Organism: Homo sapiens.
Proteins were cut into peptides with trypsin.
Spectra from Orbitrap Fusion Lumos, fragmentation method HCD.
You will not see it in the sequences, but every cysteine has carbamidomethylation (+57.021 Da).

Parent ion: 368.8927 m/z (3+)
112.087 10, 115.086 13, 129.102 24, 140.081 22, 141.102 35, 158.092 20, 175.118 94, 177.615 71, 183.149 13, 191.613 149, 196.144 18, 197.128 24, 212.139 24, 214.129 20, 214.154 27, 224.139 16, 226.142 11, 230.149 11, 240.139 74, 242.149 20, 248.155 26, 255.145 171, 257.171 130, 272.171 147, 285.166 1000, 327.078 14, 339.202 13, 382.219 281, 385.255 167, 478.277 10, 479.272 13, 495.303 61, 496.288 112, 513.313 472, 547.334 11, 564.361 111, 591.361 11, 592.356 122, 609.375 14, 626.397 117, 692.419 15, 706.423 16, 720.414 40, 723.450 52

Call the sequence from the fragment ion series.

Precursor neutral mass is 1103.656 Da (m/z 368.8927, charge state 3+).

y series | from C-terminus | start H2O + H+ (19.018):
y1 175.118: +156.100 = R
y2 272.171: +97.053 = P
y3 385.255: +113.084 = L/I
y4 513.313: +128.058 = Q
y5 626.397: +113.084 = L/I
y6 723.450: +97.053 = P
Remainder from the last y ion to MH+: 381.21 = residues left unassigned

b series | from N-terminus | start H+ (1.007):
b2 214.129: +213.122 = possibly G + R, or N + V (order not shown)
b3 285.166: +71.037 = A
b4 382.219: +97.053 = P
b5 479.272: +97.053 = P
b6 592.356: +113.084 = L/I
b7 720.414: +128.058 = Q
Step from the final b ion to the whole peptide (MH+ - H2O): 366.24 = residues left unassigned

Reading, N- to C-terminus: [gap 213.122]APPLQLPR (unresolved stretches are given as masses). Any L could be I.

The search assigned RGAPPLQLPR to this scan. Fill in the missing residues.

213.122 Da is RG, whose residues add up to 213.123.
Its calculated mass is 1103.656 Da, and the precursor gives 1103.656.

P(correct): 99%
Peak assignments: 175.118 (y1) | 272.171 (y2) | 385.255 (y3) | 513.313 (y4) | 626.397 (y5) | 723.450 (y6) | 214.129 (b2) | 285.166 (b3) | 382.219 (b4) | 191.613 (b4^2+) | 479.272 (b5) | 240.139 (b5^2+) | 592.356 (b6) | 720.414 (b7) | 158.092 (y1-NH3) | 255.145 (y2-NH3) | 495.303 (y4-H2O) | 496.288 (y4-NH3) | 609.375 (y5-NH3) | 706.423 (y6-NH3) | 257.171 (a3) | 564.361 (a6) | 692.419 (a7) | 214.154 (internal-LQ-CO) | 242.149 (internal-LQ) | 339.202 (internal-PLQ) | 112.087 (imm(R-NH3))